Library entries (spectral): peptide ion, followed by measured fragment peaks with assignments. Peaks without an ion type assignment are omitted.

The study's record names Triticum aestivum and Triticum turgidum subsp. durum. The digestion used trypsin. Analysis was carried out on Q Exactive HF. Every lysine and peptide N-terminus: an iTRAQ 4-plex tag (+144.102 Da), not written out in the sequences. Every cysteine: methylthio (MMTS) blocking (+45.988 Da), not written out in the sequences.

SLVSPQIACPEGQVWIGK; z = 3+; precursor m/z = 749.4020
145.110 Th / 24 (cleaved tag), 159.091 Th / 28 (imm. W), 232.141 Th / 16 (b1), 291.214 Th / 26 (y1), 348.234 Th / 53 (y2),
412.181 Th / 19 (int(PEGQ)), 444.289 Th / 23 (b3), 461.317 Th / 25 (y3), 513.312 Th / 24 (b4-H2O), 531.324 Th / 38 (b4),
647.401 Th / 74 (y4), 756.432 Th / 100 (b6), 869.523 Th / 14 (b7), 931.562 Th / 16 (y7), 940.544 Th / 26 (b8),
1157.636 Th / 29 (y9)
Match probability: 99%

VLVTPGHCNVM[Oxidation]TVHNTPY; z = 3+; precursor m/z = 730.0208
110.071 Th / 100 (imm. H), 136.076 Th / 7 (imm. Y), 145.109 Th / 30 (cleaved tag), 216.182 Th / 11 (a1), 244.177 Th / 19 (b1),
252.109 Th / 15 (int(HN)), 279.133 Th / 90 (y2), 353.156 Th / 7 (int(HNT)), 357.260 Th / 29 (b2), 380.182 Th / 10 (y3),
456.329 Th / 39 (b3), 539.364 Th / 24 (b4-H2O), 557.374 Th / 26 (b4), 711.450 Th / 27 (b6), 997.504 Th / 13 (b8),
1111.551 Th / 37 (b9), 1182.615 Th / 17 (a10), 1210.615 Th / 31 (b10), 1357.640 Th / 20 (b11), 1440.690 Th / 34 (b12-H2O),
1694.824 Th / 17 (b14), 1808.867 Th / 20 (b15)
Match probability: 99%

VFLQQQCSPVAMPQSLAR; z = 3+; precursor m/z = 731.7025
101.070 Th / 20 (imm. Q), 120.080 Th / 12 (imm. F), 145.110 Th / 21 (cleaved tag), 175.119 Th / 14 (y1), 226.119 Th / 16 (int(PQ)),
244.178 Th / 14 (b1), 268.166 Th / 11 (int(PVA)), 336.193 Th / 14 (y6^2+), 391.244 Th / 26 (b2), 446.269 Th / 13 (y4),
504.329 Th / 63 (b3), 632.389 Th / 42 (b4), 671.383 Th / 100 (y6), 760.439 Th / 24 (b5), 802.420 Th / 25 (y7),
873.450 Th / 45 (y8), 888.500 Th / 25 (b6), 972.521 Th / 15 (y9), 1069.568 Th / 46 (y10)
Match probability: 90%